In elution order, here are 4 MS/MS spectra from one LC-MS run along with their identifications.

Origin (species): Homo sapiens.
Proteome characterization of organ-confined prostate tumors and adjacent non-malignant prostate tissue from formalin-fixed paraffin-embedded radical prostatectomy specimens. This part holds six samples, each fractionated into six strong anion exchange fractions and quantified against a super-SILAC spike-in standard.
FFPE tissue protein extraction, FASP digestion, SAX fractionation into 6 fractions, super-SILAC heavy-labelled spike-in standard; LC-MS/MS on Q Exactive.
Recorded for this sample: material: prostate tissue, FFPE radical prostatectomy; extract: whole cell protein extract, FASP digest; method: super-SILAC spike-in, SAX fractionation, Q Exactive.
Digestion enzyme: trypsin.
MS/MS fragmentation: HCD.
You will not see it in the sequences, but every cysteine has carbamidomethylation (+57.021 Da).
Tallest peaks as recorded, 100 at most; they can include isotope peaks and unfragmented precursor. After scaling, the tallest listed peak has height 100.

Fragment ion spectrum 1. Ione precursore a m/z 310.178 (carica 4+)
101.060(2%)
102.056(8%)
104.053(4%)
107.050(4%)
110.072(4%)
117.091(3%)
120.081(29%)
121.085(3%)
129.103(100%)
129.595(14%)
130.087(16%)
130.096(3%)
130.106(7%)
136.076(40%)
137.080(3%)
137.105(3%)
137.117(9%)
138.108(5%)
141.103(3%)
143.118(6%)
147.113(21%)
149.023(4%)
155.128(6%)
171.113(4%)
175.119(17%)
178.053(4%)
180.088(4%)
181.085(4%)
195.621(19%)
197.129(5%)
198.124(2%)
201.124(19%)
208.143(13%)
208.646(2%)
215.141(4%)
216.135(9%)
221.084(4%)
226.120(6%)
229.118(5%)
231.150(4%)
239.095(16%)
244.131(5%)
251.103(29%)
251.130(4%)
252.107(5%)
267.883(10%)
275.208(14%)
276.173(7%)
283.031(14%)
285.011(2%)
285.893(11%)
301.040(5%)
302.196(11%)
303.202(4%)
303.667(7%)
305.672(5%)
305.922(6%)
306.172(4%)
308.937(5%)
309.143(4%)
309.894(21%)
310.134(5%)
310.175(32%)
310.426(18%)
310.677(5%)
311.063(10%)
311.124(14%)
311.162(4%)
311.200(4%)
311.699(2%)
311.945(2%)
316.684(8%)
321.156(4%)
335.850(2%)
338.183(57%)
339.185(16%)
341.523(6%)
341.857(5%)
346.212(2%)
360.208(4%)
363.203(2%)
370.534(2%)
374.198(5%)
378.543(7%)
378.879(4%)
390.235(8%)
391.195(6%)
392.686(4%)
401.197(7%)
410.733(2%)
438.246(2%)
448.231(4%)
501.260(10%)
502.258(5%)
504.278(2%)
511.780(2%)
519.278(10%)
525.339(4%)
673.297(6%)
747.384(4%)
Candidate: SKFKDLEDKK [99%]
Backbone bonds with an ion: 8 of 9
Fragment matches:
102.06	Imm-E
120.08	Imm-F
121.09	Imm-F isotope
129.10	y1-H2O
129.60	y2-NH3++
130.09	y1-NH3
130.10	y2-NH3++ isotope
138.11	y2++
147.11	y1
195.62	y3++
198.12	b2-H2O
216.14	b2
275.21	y2
303.67	b5++
305.67	precursor-H2O++++
305.92	precursor-NH3++++
306.17	precursor-NH3++++ isotope
310.18	precursor++++
310.43	precursor++++ isotope
310.68	precursor++++ 2nd isotope
316.68	y5++
341.52	y8+++
341.86	y8+++ isotope
360.21	b6++
363.20	b3
374.20	y6++
390.24	y3
391.20	int FKD
438.25	y7++
511.78	y8++
519.28	y4
747.38	y6

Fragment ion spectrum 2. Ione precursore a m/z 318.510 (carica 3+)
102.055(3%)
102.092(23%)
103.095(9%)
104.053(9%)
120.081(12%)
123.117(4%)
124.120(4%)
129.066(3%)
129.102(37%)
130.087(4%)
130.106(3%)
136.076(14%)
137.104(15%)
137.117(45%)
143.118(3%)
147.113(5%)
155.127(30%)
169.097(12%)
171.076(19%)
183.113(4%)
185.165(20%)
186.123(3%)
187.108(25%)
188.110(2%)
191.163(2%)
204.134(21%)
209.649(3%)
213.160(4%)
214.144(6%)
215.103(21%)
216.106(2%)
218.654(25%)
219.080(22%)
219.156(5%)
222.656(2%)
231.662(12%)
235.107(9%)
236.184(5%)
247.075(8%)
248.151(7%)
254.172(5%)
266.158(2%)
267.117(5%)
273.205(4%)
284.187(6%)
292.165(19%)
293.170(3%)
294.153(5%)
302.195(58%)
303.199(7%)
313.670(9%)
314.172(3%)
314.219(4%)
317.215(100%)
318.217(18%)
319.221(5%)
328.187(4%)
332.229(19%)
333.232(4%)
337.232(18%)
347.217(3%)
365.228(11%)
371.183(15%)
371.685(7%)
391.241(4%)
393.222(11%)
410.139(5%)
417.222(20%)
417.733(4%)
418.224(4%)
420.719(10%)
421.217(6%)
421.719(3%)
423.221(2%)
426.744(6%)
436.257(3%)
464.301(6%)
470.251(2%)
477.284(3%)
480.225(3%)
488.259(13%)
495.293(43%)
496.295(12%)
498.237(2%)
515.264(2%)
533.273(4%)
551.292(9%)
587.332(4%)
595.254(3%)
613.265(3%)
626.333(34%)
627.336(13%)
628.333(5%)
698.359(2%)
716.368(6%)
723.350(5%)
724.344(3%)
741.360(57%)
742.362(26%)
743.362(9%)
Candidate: IVDMYKGK [99%]
Backbone bonds with an ion: 7 of 7
Fragment matches:
104.05	Imm-M
129.10	y1-H2O
130.09	y1-NH3
130.11	y1-H2O isotope
136.08	Imm-Y
147.11	y1
185.17	a2
186.12	y2-H2O
187.11	y2-NH3
188.11	y2-NH3 isotope
204.13	y2
213.16	b2
248.15	y4++
313.67	y5++
314.17	y5++ isotope
314.22	y3-H2O
328.19	b3
332.23	y3
333.23	y3 isotope
371.18	y6++
371.69	y6++ isotope
410.14	int DMY
420.72	y7++
421.22	y7++ isotope
421.72	y7++ 2nd isotope
477.28	y4-H2O
480.23	int MYKG
495.29	y4
496.30	y4 isotope
626.33	y5
627.34	y5 isotope
723.35	y6-H2O
741.36	y6
742.36	y6 isotope
743.36	y6 2nd isotope

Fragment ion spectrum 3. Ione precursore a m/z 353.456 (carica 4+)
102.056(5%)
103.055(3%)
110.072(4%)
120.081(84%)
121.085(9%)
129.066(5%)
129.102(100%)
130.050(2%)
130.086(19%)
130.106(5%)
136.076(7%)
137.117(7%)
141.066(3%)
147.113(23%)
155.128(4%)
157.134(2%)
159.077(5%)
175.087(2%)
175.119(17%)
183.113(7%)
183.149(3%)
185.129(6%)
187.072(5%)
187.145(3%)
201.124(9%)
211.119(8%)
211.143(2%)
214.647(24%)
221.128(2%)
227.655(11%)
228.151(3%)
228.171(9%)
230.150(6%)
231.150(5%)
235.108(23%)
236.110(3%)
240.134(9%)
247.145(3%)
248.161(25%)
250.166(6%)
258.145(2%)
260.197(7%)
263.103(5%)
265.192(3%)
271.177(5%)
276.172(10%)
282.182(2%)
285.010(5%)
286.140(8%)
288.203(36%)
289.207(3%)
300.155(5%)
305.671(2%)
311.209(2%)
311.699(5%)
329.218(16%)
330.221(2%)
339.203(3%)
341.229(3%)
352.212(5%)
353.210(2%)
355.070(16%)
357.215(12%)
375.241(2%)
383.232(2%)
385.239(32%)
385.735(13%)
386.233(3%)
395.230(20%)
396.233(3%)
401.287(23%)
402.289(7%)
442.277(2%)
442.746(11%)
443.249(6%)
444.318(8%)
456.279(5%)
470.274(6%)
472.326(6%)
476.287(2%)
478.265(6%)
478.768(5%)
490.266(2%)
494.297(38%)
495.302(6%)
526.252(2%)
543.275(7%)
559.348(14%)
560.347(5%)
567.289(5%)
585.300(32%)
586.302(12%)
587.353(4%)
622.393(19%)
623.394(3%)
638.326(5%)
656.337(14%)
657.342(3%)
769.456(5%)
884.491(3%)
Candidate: VKEVADFKVFTK [99%]
Backbone bonds with an ion: 10 of 11
Fragment matches:
102.06	Imm-E
120.08	Imm-F
121.09	Imm-F isotope
129.10	y1-H2O
130.09	y1-NH3
130.11	y1-H2O isotope
147.11	y1
211.14	b2-NH3
228.17	b2
230.15	y2-H2O
248.16	y2
286.14	int VAD
300.16	int EVA
311.70	y5++
329.22	a3
330.22	a3 isotope
339.20	b3-H2O
357.22	b3
375.24	int FKV
385.24	y6++
395.23	y3
396.23	y3 isotope
442.75	y7++
443.25	y7++ isotope
456.28	b4
476.29	y4-H2O
478.27	y8++
478.77	y8++ isotope
490.27	int DFKV
494.30	y4
495.30	y4 isotope
622.39	y5
623.39	y5 isotope
769.46	y6
884.49	y7

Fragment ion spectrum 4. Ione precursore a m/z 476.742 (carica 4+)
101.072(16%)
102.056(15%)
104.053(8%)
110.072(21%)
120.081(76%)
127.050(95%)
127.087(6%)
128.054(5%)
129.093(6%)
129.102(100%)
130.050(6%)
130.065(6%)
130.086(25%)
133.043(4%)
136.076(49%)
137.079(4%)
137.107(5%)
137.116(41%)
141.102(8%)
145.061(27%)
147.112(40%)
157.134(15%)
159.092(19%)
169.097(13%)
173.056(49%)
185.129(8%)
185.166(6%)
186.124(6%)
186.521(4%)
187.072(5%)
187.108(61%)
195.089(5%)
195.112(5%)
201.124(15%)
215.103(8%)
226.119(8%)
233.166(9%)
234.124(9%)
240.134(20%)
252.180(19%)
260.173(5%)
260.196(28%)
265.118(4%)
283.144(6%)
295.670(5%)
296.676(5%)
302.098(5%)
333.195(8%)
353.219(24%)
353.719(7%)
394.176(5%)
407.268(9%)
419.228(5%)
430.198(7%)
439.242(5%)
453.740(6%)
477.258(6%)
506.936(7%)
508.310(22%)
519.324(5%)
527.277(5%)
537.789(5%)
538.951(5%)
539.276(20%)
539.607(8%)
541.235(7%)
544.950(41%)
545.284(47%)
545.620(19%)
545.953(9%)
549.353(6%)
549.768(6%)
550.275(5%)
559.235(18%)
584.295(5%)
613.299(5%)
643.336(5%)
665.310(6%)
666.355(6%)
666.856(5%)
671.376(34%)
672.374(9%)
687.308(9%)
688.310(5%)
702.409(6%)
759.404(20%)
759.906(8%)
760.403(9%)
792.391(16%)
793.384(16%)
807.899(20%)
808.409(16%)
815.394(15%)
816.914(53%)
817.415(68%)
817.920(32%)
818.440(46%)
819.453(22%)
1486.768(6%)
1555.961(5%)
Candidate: GDVN(+0.98)GEKEQKFYTFLK [98%]
Backbone bonds with an ion: 9 of 15
Fragment matches:
101.07	Imm-Q
102.06	Imm-E
120.08	Imm-F
129.10	y1-H2O
130.09	y1-NH3
136.08	Imm-Y
137.08	Imm-Y isotope
145.06	a2
147.11	y1
173.06	b2
260.20	y2
302.10	int N(+0.98)GE
407.27	y3
508.31	y4
544.95	y13+++
545.28	y13+++ isotope
545.62	y13+++ 2nd isotope
545.95	y13+++ 3rd isotope
671.38	y5
672.37	y5 isotope
759.40	y12++
759.91	y12++ isotope
760.40	y12++ 2nd isotope
807.90	y13-H2O++
816.91	y13++
817.42	y13++ isotope
817.92	y13++ 2nd isotope
818.44	y6